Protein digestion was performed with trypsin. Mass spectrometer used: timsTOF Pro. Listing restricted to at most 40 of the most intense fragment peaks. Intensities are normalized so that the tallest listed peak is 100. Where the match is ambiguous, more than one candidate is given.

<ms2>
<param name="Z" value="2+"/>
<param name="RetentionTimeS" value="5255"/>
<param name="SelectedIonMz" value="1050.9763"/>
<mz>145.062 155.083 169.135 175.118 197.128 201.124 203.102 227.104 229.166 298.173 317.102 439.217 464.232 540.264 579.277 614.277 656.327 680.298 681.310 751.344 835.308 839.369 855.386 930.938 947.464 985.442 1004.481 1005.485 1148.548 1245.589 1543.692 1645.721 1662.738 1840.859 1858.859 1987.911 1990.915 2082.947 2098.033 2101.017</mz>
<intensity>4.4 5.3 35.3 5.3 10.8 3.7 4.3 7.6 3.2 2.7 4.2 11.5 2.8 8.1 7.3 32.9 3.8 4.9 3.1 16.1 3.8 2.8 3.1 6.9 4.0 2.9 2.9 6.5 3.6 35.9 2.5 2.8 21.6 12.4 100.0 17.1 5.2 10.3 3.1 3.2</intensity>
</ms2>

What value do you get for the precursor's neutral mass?
A neutral mass of 2099.938 Da follows from (m/z − 1.00728) × 2.

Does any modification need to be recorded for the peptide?
Yes; acetylation on the N-terminus.

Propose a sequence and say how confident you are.
1. (ac)-AEPVTGSGDPGSGPVASETGMR - firm, 99%

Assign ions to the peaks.
y1 at 175.118; y4 at 464.232; y6 at 680.298; y7 at 751.344; y9 at 947.464; y10 at 1004.481; y12 at 1148.548; y13 at 1245.589; y18 at 1662.738; y20 at 1858.859; y21 at 1987.911; b4 at 439.217; b5 at 540.264; y17-H2O at 1543.692; y18-NH3 at 1645.721; y20-H2O at 1840.859; y21-H2O++ at 985.442; b6-H2O at 579.277; int. GS at 145.062; int. PG at 155.083; int. PV-CO at 169.135; int. PV at 197.128; int. VT at 201.124; int. EP at 227.104

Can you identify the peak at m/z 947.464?
The annotation at m/z 947.464 is y9, which stands for the last 9 residues (PVASETGMR), charge 1+.